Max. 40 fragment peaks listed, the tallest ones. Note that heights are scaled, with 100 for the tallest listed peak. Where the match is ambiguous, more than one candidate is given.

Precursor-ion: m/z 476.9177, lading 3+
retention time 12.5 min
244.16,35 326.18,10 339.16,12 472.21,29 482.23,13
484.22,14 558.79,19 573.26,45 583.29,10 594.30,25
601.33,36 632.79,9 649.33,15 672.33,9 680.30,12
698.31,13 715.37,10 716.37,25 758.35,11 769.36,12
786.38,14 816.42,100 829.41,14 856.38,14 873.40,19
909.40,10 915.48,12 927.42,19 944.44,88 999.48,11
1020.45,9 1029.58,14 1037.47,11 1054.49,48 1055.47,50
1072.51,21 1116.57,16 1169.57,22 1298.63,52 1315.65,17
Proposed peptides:
  LQASNVTNKNDPK | 99%
Calculated mass: 1427.7369 Da | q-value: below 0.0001 | Protein match: RNA-binding protein Raly (RALY, Q9UKM9) | Protein's organism: Homo sapiens
Annotation: [(244.16, "y2"), (601.33, "y5"), (715.37, "y6"), (816.42, "y7"), (915.48, "y8"), (1116.57, "y10"), (558.79, "y10++"), (594.30, "y11++"), (1315.65, "y12"), (1169.57, "y11-H2O"), (1298.63, "y12-NH3"), (649.33, "y12-H2O++"), (472.21, "int. NKND")]

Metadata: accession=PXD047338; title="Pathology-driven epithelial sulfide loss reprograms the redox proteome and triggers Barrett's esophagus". The analysed material came from Homo sapiens. Proteolytic enzyme: trypsin. Tandem mass spectra were obtained on timsTOF Pro 2.